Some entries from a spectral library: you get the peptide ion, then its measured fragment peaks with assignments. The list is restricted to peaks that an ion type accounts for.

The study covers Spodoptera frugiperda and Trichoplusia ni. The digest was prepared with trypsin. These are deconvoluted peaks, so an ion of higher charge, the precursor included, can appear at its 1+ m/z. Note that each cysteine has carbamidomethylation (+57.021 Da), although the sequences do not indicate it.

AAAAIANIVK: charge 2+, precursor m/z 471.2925
(129.102, 100) y1-H2O; (143.082, 60) b2; (115.087, 55) a2; (147.113, 52) y1; (130.086, 39) y1-NH3;
(214.119, 31) b3; (299.172, 26) int IAN; (544.346, 22) y5; (657.429, 21) y6; (728.467, 14) y7;
(799.502, 10) y8; (246.181, 10) y2; (285.156, 9) b4; (370.208, 7) int AIAN; (473.311, 7) y4;
(412.254, 6) int IANI; (327.203, 5) int NIV
Reliability: confident, 99%